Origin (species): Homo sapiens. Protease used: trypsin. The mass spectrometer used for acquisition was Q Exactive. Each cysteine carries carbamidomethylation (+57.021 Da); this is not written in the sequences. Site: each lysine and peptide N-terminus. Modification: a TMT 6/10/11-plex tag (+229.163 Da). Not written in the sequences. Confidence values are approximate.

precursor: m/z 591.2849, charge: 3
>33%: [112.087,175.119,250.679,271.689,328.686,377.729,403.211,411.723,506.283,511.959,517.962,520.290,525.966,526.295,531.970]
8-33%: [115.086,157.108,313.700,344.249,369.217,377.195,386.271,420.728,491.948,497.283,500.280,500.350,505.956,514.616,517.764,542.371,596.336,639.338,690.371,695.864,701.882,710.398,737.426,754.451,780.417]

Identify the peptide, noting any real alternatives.
RRET(ph)PS(ph)PRPMR
Certainty: high
Competing matches: -

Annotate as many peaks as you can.
112.087,imm(R-17)
157.108,y1-18
175.119,y1
271.689,b2^2+
328.686,y5^2+
377.729,b4-98^2+
386.271,b1
403.211,y3
411.723,y7-98^2+
542.371,b2
639.338,y5-17
754.451,b4-98

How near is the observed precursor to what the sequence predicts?
m/z calculated: 591.2845. Resulting error: +0.7 ppm.